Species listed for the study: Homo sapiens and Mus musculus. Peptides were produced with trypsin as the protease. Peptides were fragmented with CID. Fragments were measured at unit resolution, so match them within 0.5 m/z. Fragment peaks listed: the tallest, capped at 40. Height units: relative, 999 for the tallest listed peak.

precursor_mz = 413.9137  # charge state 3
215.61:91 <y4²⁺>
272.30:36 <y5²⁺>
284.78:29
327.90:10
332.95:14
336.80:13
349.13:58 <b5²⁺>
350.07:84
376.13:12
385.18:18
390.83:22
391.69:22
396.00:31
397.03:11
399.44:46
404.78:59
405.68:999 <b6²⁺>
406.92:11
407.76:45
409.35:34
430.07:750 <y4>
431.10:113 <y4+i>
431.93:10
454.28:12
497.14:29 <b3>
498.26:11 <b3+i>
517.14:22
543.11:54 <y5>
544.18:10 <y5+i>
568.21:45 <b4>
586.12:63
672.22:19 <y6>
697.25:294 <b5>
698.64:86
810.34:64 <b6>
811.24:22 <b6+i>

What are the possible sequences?
1. [TMT6plex]-GPLAELPSAR (very strong)

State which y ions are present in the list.
y4, y5 and y6.

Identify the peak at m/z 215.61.
mz=215.61; ion=y4²⁺; description=the last 4 residues (PSAR), charge 2+